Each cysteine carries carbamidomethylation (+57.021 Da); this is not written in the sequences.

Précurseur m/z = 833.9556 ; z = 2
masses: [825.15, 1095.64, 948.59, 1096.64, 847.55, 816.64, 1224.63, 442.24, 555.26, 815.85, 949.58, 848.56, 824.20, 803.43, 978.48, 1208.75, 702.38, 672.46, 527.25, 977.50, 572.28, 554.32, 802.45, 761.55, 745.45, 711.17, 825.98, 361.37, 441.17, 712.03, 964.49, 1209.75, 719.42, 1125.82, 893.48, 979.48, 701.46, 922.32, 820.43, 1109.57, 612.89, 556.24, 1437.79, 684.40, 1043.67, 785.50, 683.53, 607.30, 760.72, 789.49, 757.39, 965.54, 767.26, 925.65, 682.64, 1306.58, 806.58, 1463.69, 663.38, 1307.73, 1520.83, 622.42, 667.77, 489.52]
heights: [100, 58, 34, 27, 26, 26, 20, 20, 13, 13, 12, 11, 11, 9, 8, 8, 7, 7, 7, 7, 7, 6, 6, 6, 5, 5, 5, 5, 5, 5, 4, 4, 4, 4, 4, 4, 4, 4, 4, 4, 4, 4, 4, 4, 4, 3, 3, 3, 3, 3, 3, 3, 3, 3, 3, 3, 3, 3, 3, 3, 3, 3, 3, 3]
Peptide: QTNDIFTPYLITIK (confidence 0.99)
Modified residues: none
Theoretical neutral mass: 1665.8978 Da
Error: -0.7 ppm
Intensity explained: 64%
Bond coverage: 6 of 13
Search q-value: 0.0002
Precursor neutral mass: 1665.897 Da
Stretches of unproven order: Q1-T2, N3-D4, P8-I11, T12-K14
Peak assignments: 361.37 = y3 | 847.55 = y7 | 948.59 = y8 | 1095.64 = y9 | 1208.75 = y10 | 1437.79 = y12 | 572.28 = b5 | 820.43 = b7 | 1306.58 = b11 | 441.17 = b4-H2O | 442.24 = b4-NH3 | 554.32 = b5-H2O | 555.26 = b5-NH3 | 701.46 = b6-H2O | 702.38 = b6-NH3 | 802.45 = b7-H2O | 803.43 = b7-NH3 | 825.15 = precursor-H2O++ | 556.24 = b5-NH3 M+1 | 848.56 = y7 M+1 | 949.58 = y8 M+1 | 1096.64 = y9 M+1 | 1209.75 = y10 M+1 | 1307.73 = b11 M+1

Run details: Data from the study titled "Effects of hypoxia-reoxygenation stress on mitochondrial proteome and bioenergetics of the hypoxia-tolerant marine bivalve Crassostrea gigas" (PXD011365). The biological material was derived from Magallana gigas. Recorded for this sample: material: gill mitochondria; extract: phosphoprotein-enriched mitochondrial proteins. Enzyme used for proteolysis: trypsin. Fragments were measured at unit resolution, so match them within 0.5 m/z.